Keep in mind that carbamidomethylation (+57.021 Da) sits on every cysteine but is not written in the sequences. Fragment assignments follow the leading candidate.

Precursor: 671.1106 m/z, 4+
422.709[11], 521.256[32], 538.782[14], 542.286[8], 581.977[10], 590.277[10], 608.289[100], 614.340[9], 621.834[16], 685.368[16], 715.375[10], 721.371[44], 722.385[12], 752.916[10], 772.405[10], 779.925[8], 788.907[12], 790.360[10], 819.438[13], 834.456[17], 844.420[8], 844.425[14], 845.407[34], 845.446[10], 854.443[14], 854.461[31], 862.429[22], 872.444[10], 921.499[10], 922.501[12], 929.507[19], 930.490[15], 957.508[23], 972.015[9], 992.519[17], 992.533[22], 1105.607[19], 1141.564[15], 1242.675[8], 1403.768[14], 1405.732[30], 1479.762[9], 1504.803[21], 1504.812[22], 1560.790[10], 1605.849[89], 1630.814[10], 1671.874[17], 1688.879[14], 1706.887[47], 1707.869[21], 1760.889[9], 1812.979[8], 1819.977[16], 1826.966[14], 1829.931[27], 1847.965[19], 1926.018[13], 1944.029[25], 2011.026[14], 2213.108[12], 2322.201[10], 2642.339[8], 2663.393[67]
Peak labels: 521.256 (y5); 608.289 (y6 +S); 721.371 (y7 +L); 834.456 (y8 +L); 921.499 (y9 +S); 992.519 (y10 +A); 1105.607 (y11 +L); 1242.675 (y12 +H); 621.834 (y12²⁺); 1405.732 (y13 +Y); 1504.803 (y14 +V); 752.916 (y14²⁺); 1605.849 (y15 +T); 1706.887 (y16 +T); 1819.977 (y17 +I); 2213.108 (y20 +DYD); 862.429 (b7); 538.782 (b9²⁺ +IT); 788.907 (b13²⁺); 845.446 (b14²⁺ +L); 1760.889 (b15 +A); 1847.965 (b16 +S); 590.277 (y6-H2O); 1688.879 (y16-H2O); 844.420 (b7-H2O); 845.407 (b7-NH3); 422.709 (b7-H2O²⁺); 957.508 (b8-H2O); 1671.874 (b14-H2O); 872.444 (b15-NH3²⁺); 1829.931 (b16-H2O); 1944.029 (b17-NH3); 972.015 (b17-H2O²⁺)
Candidate: QVIKDYDITTVYHLASLLSGTSEK
Probability: 99%
Chemical formula: C120H193N29O40; Calculated monoisotopic mass: 2680.3960 Da; Precursor mass error: +6.5 ppm; Matched intensity: 62%; Cleavages seen: 14 of 23; Measured neutral mass: 2680.413 Da; Stretches of unproven order: Q1-K4, D5-D7, G20-K24

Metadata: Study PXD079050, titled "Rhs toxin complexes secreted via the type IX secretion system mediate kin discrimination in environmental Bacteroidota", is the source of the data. Material from Chryseobacterium nematophagum was analysed. Digestion: trypsin. The instrument used was timsTOF HT.